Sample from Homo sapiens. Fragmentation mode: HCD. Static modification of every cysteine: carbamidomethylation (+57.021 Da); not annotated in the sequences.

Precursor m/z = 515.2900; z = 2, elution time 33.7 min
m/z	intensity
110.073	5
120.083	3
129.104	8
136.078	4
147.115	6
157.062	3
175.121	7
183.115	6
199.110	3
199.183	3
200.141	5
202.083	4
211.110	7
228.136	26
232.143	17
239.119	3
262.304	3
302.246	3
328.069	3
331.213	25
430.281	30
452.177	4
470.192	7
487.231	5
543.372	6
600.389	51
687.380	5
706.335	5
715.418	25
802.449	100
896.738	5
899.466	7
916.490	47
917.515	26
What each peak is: y1 175.121, y2 232.143, y3 331.213, y4 430.281, y5 543.372, y6 600.389, y7 715.418, y8 802.449, y9 916.490, b2 228.136, y9-NH3 899.466, b2-NH3 211.110, b5-NH3 470.192, a2 200.141, internal NS 202.083
Top candidate: INSDGLVVGR
P(correct): 99%
PTMs: none
Theoretical neutral mass: 1028.5615 Da
Cleavages seen: 9 of 9
Protein: Protein FRG1 (FRG1, Q14331)
Protein's organism: Homo sapiens
Stretches of unproven order: none